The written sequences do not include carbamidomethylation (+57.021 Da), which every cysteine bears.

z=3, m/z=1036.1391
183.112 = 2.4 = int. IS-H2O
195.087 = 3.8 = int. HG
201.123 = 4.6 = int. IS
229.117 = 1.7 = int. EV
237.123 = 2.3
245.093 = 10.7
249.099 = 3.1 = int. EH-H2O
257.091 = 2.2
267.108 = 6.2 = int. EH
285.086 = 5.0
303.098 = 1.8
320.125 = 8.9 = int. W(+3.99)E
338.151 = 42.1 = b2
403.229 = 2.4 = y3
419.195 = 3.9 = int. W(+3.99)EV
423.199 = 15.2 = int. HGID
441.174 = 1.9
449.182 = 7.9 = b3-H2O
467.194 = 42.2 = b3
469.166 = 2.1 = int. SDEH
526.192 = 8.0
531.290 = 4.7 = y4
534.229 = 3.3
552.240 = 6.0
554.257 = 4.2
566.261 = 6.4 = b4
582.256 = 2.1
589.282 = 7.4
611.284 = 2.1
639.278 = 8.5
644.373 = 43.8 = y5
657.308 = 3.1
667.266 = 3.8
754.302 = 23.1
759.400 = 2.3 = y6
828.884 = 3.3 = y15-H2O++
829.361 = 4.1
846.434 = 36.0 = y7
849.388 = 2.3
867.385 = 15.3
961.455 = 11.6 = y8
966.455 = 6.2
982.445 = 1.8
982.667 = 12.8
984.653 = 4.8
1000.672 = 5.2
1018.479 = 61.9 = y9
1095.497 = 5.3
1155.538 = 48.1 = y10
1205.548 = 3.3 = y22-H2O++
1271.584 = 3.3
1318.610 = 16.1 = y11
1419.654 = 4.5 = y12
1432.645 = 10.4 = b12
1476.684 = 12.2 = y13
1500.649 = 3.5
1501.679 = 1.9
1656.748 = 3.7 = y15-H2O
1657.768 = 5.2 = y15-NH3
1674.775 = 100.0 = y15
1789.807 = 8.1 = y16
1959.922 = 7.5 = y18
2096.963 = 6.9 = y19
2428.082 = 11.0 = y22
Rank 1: FW(+3.99)EVISDEHGIDPTGTYHGDSDLQLDR
Match confidence: highly likely, 90%
PTMs: oxidation to kynurenine on W2; Precursor mass error: +0.1 ppm; Intensity explained: 77%; Backbone bonds with an ion: 19 of 26; Protein match: Tubulin beta chain (TUBB, P07437); Protein positions: 20-46; Observed mass: 3105.395 Da; Order not fixed by the main ion series: F1-W2, S6-E8, G10-I11, P13-T14, L25-R27

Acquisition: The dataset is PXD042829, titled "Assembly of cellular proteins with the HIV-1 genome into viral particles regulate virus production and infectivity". Derived from Homo sapiens. Sample details: strain: SupT1; material: Flag immunoprecipitate from cell lysate. Digestion of the proteins employed trypsin. Instrument: Q Exactive. Fragment m/z values are singly charged equivalents where a charge could be assigned, and as recorded otherwise.